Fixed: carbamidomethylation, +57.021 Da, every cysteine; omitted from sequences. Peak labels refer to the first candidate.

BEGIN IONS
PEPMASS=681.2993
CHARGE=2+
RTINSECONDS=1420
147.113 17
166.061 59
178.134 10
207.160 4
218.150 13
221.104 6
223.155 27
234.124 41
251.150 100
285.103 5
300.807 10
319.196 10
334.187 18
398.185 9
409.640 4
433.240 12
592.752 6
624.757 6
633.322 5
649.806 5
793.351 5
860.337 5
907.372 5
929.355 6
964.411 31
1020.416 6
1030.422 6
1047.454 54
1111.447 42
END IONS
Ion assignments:
- 251.150: b2
- 1047.454: y10-CH4SO
- 1111.447: y10
- 964.411: y9
- 223.155: a2
- 334.187: b3-CH4SO
- 147.113: y1
- 218.150: y2
- 433.240: y4
- 319.196: y3
- 398.185: b3
- 929.355: b8
- 624.757: y11^2
- 793.351: y7
- 633.322: y6
- 285.103: internal-HM(ox)
Interpretation: IHM(ox)GNCAENTAK
Assignment confidence: confident, 99%
PTMs: oxidation on M3 | Molecular formula: C53H88N18O20S2 | Precursor mass error: -1.7 ppm | Taxon: Rattus norvegicus | Measured neutral mass: 1360.584 Da | Residues whose order the peaks leave open: G4-N5, A7-E8

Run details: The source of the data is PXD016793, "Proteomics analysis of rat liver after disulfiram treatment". organism=Rattus norvegicus. Enzyme: trypsin. The instrument in this experiment was Q Exactive; ions were fragmented by HCD.